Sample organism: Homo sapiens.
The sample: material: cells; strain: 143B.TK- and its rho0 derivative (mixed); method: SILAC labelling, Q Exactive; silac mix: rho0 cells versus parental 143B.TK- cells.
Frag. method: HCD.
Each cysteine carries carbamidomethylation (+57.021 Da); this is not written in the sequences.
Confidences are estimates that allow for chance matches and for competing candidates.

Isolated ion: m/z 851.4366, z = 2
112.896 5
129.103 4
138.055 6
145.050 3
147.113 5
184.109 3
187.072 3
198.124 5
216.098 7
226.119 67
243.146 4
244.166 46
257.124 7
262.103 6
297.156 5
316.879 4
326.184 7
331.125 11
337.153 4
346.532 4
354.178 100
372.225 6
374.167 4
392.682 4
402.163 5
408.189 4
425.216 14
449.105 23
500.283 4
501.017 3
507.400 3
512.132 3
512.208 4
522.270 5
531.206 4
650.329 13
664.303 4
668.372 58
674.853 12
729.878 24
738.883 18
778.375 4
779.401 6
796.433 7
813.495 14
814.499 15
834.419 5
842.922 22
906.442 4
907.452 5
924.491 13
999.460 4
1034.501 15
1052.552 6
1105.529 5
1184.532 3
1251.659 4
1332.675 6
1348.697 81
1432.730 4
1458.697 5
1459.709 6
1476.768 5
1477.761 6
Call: PQQPAQQQQPAQQPK 99%
Chemical formula: C72H116N24O24
Calculated mass: 1700.8594 Da
Error: -0.5 ppm
Protein: Cyclin-K (CCNK, O75909)
Residues: 307-321
Organism: Homo sapiens
Annotated peaks: 129.103 is y1-H2O; 147.113 is y1; 198.124 is a2; 226.119 is b2; 244.166 is y2; 257.124 is int QQ; 297.156 is int QPA; 326.184 is a3; 337.153 is b3-NH3; 354.178 is b3; 372.225 is y3; 425.216 is int QQPA; 500.283 is y4; 522.270 is b5; 650.329 is b6; 668.372 is y6; 674.853 is y12++; 738.883 is y13++; 779.401 is y7-NH3; 796.433 is y7; 842.922 is precursor-NH3++; 906.442 is b8; 924.491 is y8; 1034.501 is b9; 1052.552 is y9; 1348.697 is y12; 1458.697 is b13; 1459.709 is b13 iso1; 1476.768 is y13; 1477.761 is y13 iso1